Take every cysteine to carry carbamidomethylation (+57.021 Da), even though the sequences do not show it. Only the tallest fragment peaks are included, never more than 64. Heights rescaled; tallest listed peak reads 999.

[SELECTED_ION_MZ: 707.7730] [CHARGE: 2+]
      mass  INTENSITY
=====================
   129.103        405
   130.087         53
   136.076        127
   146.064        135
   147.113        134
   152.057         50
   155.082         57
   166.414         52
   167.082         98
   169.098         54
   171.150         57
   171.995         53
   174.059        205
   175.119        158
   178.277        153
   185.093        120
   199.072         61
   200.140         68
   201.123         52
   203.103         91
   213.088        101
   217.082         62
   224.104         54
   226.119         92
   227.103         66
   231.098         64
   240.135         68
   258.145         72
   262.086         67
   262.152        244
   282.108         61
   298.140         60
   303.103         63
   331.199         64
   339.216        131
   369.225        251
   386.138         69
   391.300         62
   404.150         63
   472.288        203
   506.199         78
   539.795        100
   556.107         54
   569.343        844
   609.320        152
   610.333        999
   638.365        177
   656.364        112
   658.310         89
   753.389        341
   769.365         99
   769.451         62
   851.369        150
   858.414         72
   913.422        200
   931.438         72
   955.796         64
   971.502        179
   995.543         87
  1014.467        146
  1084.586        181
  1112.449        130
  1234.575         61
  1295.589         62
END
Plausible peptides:
- (ac)-METCDS(ph)PPISR, probability 99%
Chemical formula: C53H88N15O24PS2 | Monoisotopic mass: 1413.5306 Da | Precursor mass error: +0.6 ppm | Neutral mass: 1413.531 Da | Residues whose order the peaks leave open: D5-S6, P8-I9
Explained peaks: y1 = 175.119 | y2 = 262.152 | y4 = 472.288 | y5 = 569.343 | y7 = 851.369 | y8++ = 506.199 | y9 = 1112.449 | b1 = 174.059 | b2 = 303.103 | b3 = 404.150 | y6-H3PO4 = 638.365 | y7-H3PO4 = 753.389 | y8-H3PO4 = 913.422 | y9-H3PO4 = 1014.467 | b3-H2O = 386.138 | a1 = 146.064

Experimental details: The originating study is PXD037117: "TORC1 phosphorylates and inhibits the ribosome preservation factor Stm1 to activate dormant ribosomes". Species in the dataset: Saccharomyces cerevisiae and Homo sapiens. Conditions of this sample: extract: phosphopeptides (Fe(III)-IMAC enrichment). Note that the instrument was Orbitrap Fusion Lumos.